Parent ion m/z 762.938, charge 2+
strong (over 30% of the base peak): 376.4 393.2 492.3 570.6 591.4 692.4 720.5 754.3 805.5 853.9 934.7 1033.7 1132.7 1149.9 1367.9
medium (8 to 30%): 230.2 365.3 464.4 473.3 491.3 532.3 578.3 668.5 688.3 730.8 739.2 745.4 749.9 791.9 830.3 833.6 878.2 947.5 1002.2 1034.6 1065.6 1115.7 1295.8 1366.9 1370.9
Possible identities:
#1 [TMT6plex]-YVVELNSDK[TMT6plex] (0.99)
Chemical formula: C63[13C]8H115N13[15N]2O21; Calculated mass: 1523.8601 Da; Share of listed intensity explained: 59%; Bond coverage: 8 of 8; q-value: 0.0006; Protein match: Tenascin (PAPYR_951, A0ABQ8UT77); Protein positions: 65-73; Taxon: Paratrimastix pyriformis; Peptide ends: one end was not made by the enzyme
Annotation: {"a1": 365.3, "y1": 376.4, "b1": 393.2, "a2": 464.4, "y2-H2O": 473.3, "y2": 491.3, "b2": 492.3, "y3": 578.3, "b3": 591.4, "y4": 692.4, "b4": 720.5, "parent-H2O(2+)": 754.3, "y5": 805.5, "b5": 833.6, "y6": 934.7, "b6": 947.5, "y7": 1033.7, "y8-NH3": 1115.7, "y8": 1132.7}

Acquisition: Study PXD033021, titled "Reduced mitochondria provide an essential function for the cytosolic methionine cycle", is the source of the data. The analysed material came from Paratrimastix pyriformis. Sample conditions: material: cells; tmt channels: differential centrifugation subcellular fractions (LOPIT). Digestion of the proteins employed trypsin. MS/MS on Orbitrap Fusion, fragmentation by CID. The fragment scans are low resolution (about ±0.5 m/z).